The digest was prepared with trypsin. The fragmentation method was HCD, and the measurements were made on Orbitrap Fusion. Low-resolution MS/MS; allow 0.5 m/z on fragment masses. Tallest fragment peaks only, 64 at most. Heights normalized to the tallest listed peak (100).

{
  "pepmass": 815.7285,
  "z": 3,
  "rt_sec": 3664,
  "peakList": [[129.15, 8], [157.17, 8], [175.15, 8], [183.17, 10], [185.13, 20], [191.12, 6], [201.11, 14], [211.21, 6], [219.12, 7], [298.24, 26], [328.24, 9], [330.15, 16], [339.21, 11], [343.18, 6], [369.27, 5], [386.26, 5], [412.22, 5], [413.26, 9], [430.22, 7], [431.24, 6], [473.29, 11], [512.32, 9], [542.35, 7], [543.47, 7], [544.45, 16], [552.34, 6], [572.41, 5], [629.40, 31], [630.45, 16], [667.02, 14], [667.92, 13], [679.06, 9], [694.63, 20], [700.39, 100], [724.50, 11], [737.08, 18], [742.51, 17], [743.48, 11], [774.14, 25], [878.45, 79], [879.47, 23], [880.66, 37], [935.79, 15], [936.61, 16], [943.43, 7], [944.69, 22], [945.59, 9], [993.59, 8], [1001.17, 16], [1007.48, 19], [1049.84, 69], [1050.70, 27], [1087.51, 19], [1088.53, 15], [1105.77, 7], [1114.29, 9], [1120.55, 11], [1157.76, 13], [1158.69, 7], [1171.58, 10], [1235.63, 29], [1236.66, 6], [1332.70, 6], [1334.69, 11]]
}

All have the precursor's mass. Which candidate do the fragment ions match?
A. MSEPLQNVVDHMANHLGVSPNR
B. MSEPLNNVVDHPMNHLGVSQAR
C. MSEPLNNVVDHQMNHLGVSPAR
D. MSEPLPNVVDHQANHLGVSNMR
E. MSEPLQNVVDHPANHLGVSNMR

MSEPLQNVVDHMANHLGVSPNR (A). Match counts for b and y ions: 19 for A, 10 for B, 10 for C, 7 for D and 12 for E.

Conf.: 99%
Ion assignments:
| m/z | ion |
|---|---|
| 700.39 | y(19)^3+ |
| 1049.84 | y(19)^2+ |
| 880.66 | y(16)^2+ |
| 629.40 | y(6) |
| 774.14 | y(14)^2+ |
| 944.69 | y(17)^2+ |
| 742.51 | y(7) |
| 1001.17 | y(18)^2+ |
| 630.45 | y(6) 13C |
| 330.15 | b(3)-18 |
| 201.11 | b(2)-18 |
| 667.02 | y(12)^2+ |
| 1157.76 | y(21)^2+ |
| 473.29 | y(4) |
| 724.50 | y(13)^2+ or y(7)-18 |
| 743.48 | y(7) 13C |
| 1114.29 | y(20)^2+ |
| 157.17 | y(1)-18 |
| 993.59 | y(9) |
| 175.15 | y(1) |
| 219.12 | b(2) |
| 1332.70 | y(12) |
| 191.12 | a(2) |
| 386.26 | y(3) |
| 369.27 | y(3)-17 |
| 572.41 | y(5) |